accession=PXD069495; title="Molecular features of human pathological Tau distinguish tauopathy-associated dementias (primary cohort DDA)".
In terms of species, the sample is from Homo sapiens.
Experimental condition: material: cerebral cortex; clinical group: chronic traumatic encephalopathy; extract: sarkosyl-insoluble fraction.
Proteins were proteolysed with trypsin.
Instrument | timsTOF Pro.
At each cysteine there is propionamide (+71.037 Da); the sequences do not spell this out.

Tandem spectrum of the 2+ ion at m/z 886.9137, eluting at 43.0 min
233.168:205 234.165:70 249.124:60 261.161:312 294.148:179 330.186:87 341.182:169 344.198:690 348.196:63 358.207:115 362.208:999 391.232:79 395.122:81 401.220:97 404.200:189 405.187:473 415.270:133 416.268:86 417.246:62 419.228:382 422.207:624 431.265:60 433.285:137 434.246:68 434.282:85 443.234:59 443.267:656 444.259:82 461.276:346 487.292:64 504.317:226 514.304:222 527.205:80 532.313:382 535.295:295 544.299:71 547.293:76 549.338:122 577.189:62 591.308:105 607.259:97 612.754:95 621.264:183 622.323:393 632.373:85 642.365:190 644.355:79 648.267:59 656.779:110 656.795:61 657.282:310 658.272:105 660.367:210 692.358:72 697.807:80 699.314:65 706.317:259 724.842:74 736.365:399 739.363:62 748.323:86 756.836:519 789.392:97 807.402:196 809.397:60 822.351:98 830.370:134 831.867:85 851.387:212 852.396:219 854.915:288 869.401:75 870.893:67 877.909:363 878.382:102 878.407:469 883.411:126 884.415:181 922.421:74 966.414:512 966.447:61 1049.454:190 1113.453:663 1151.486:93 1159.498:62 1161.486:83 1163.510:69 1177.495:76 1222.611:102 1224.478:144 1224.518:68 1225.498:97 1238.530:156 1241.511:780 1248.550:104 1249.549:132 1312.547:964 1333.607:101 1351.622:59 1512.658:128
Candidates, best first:
1) IFTVAQM(ox)DDNSIQM(ox)K (very strong)
Chemical formula: C74H121N19O27S2
Mass error: +0.4 ppm
Backbone bonds with an ion: 13 of 14
Precursor neutral mass: 1771.813 Da
Assignments:
y2	294.148
y3	422.207
y4	535.295
y5	622.323
y6	736.365
y7	851.387
y8	966.414
y9	1113.453
y10	1241.511
y10 2+	621.264
y11	1312.547
y11 2+	656.779
y12 2+	706.317
y13	1512.658
y13 2+	756.836
y14 2+	830.370
b2	261.161
b3	362.208
b4	461.276
b5	532.313
b6	660.367
b7	807.402
b8	922.421
b10	1151.486
b11	1238.530
b12	1351.622
y3-CH4SO	358.207
y9-CH4SO	1049.454
y10-NH3	1224.478
y10-NH3 2+	612.754
y11-CH4SO	1248.550
y11-NH3 2+	648.267
y12-NH3 2+	697.807
y13-CH4SO 2+	724.842
y13-NH3 2+	748.323
b3-H2O	344.198
b4-H2O	443.267
b5-H2O	514.304
b6-H2O	642.365
b7-H2O	789.392
b12-H2O	1333.607
a2	233.168
a5	504.317
a6	632.373
prec-CH4SO 2+	854.915
prec-H2O 2+	877.909
prec-NH3 2+	878.407
FT internal	249.124
FTVA internal	419.228
y7 iso1	852.396
y11-CH4SO iso1	1249.549